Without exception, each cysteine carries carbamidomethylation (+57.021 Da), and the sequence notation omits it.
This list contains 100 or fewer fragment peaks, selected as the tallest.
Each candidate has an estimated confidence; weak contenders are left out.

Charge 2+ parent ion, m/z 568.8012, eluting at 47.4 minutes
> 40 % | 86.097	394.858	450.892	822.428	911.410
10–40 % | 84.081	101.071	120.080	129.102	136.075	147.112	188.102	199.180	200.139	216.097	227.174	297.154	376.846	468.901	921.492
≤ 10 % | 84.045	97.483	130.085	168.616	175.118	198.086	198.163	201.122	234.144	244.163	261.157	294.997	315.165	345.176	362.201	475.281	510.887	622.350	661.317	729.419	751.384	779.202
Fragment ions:
  86.097 imm. L/I
  822.428 y7
  921.492 y8
  120.080 imm. F
  129.102 y1-H2O
  216.097 b2
  297.154 b3-H2O
  188.102 a2
  101.071 imm. Q
  84.081 imm. K-NH3
  147.112 y1
  622.350 y5
  751.384 y6
  315.165 b3
  198.086 b2-H2O
  84.045 imm. E-H2O
  201.122 int TV
  345.176 y3-NH3
  475.281 y4
  362.201 y3
  261.157 int FL
  234.144 y2
  130.085 y1-NH3
Best match: NTVAEFLQSK
Assignment confidence: 99%
Elemental formula: C50H81N13O17
Monoisotopic mass: 1135.5873 Da
Bonds covered: 8 of 9
Precursor neutral mass: 1135.588 Da
Residues the ladder does not order: N1-T2

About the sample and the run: Sample origin: Paramecium tetraurelia. Digest: trypsin. Mass spectrometer used: timsTOF Pro 2.